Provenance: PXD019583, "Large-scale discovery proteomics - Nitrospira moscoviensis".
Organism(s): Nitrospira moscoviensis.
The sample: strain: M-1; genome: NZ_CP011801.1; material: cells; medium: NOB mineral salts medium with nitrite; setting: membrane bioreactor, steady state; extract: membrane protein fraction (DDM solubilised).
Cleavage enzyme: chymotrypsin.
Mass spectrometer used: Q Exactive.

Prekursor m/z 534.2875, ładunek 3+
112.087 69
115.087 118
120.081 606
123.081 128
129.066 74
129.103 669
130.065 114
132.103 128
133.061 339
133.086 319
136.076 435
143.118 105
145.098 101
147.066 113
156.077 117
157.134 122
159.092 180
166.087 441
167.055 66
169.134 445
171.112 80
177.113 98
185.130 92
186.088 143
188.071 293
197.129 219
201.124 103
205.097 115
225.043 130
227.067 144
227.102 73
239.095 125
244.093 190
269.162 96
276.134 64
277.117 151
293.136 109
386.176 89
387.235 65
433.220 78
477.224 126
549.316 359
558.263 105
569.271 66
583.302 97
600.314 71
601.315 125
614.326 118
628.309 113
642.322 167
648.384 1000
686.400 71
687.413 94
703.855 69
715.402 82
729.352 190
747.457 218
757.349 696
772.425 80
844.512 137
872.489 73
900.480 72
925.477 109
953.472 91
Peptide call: DGLREGEPVVVRGAF (90%)
Formula: C70H113N21O22
Matched intensity: 37%
Cleavages seen: 6 of 14
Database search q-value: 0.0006
Protein's organism: Nitrospira moscoviensis
Neutral mass: 1599.841 Da
Residues whose order the peaks leave open: D1-G6, V11-A14
Matched peaks: {"112.087": "R-17 immonium", "120.081": "F immonium", "166.087": "y1", "276.134": "y3-18", "433.220": "y4-17", "549.316": "y5", "600.314": "a6", "628.309": "b6", "648.384": "y6", "729.352": "a7", "747.457": "y7", "757.349": "b7", "844.512": "y8", "925.477": "a9", "953.472": "b9"}